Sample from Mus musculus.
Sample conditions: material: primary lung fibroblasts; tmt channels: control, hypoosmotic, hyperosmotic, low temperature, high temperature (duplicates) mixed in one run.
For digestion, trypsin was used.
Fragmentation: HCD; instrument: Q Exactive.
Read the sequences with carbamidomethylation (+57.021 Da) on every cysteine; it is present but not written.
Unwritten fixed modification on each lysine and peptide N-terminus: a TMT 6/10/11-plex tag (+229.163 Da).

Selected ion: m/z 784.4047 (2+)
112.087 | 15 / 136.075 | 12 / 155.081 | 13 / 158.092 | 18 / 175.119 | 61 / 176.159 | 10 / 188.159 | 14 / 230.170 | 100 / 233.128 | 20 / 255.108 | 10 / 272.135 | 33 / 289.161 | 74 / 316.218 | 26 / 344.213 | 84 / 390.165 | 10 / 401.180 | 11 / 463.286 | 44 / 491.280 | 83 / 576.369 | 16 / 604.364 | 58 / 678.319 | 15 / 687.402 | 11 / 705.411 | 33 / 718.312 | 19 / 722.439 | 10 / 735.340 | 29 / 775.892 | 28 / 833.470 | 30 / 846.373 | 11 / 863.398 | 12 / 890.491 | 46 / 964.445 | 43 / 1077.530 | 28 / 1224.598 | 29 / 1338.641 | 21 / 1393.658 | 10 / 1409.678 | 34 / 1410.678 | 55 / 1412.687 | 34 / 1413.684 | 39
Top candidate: NFITQGPYENR (99%)
Modifications: only the fixed ones
Monoisotopic mass: 1566.7993 Da
Error: -2.9 ppm
Intensity explained: 80%
Backbone bonds with an ion: 8 of 10
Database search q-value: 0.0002
Precursor neutral mass: 1566.795 Da
Residues whose order the peaks leave open: P7-E9
Labelled peaks: imm(R-NH3) at 112.087, imm(Y) at 136.075, GP internal at 155.081, y1-NH3 at 158.092, y1 at 175.119, tag ion at 230.170, y2-NH3 at 272.135, y2 at 289.161, a1 at 316.218, b1 at 344.213, PYE internal at 390.165, y3-NH3 at 401.180, a2 at 463.286, b2 at 491.280, a3 at 576.369, b3 at 604.364, y5 at 678.319, b4-H2O at 687.402, b4 at 705.411, y6-NH3 at 718.312, y6 at 735.340, parent-NH3^2+ at 775.892, b5 at 833.470, y7-NH3 at 846.373, y7 at 863.398, b6 at 890.491, y8 at 964.445, y9 at 1077.530, y10 at 1224.598